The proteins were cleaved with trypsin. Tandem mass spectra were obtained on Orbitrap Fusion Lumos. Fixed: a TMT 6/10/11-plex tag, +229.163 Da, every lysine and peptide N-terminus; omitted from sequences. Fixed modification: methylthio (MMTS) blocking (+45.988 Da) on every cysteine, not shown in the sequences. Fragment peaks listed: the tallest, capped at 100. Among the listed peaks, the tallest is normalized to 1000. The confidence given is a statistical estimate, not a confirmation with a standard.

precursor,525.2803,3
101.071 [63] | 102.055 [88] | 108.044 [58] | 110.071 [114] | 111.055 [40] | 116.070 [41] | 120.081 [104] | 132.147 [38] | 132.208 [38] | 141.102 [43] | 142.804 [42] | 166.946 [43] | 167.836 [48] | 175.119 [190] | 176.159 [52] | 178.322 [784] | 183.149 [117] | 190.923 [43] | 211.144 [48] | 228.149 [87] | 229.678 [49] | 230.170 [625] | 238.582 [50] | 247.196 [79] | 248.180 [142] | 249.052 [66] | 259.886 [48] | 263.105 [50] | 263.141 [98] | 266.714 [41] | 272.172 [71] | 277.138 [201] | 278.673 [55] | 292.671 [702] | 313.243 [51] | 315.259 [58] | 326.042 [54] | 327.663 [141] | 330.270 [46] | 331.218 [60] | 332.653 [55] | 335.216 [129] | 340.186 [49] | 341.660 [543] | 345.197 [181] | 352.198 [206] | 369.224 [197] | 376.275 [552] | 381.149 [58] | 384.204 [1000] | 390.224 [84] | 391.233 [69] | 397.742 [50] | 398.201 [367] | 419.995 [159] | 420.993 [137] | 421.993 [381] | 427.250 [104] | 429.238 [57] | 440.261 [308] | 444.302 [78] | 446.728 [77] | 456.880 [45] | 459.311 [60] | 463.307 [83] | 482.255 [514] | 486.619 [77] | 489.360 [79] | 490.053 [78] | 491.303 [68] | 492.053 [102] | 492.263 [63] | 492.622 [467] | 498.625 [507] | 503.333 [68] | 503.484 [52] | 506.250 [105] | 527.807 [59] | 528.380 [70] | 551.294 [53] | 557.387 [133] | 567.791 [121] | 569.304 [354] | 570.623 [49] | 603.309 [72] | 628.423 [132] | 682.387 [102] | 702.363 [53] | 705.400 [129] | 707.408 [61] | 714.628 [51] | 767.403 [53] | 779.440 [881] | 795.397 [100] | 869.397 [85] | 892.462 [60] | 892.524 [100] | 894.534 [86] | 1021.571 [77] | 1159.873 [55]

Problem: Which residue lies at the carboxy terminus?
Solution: Arginine (R).

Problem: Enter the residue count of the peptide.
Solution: Its length is 11 residues.

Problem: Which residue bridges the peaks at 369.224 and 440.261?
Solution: The step is 71.037; alanine (A) has residue mass 71.037 and matches it.

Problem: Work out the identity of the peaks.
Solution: 175.119: y1 +R, 272.172: y2 +P, 369.224: y3 +P, 440.261: y4 +A, 569.304: y5 +E, 682.387: y6 +L, 779.440: y7 +P, 390.224: y7^2, 892.524: y8 +L, 1021.571: y9 +E, 277.138: b2^2 +RS(ph), 341.660: b3^2 +E, 795.397: b4 +L, 398.201: b4^2, 446.728: b5^2 +P, 567.791: b7^2 +LE, 603.309: b8^2 +A, 352.198: y3-NH3, 551.294: y5-H2O, 228.149: b2-H3PO4^2, 292.671: b3-H3PO4^2, 332.653: b3-H2O^2, 397.742: b5-H3PO4^2, 767.403: a4, 492.622: p-H3PO4^3, 340.186: internal ELP, 102.055: immonium E, 230.170: tag ion

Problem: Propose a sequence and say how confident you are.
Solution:
1. RS(ph)ELPLEAPPR	secure

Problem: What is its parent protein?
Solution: Receptor expression-enhancing protein (Reep1, A0A1D5RLF1), residues 255 to 265.

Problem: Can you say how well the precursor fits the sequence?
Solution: By calculation the m/z is 525.2815, which means an error of -2.4 ppm.

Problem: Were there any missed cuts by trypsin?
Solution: 1 missed: after R1.

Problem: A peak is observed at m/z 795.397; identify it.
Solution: Assignment for m/z 795.397: b4, i.e. the first 4 residues (RSEL), charge 1+.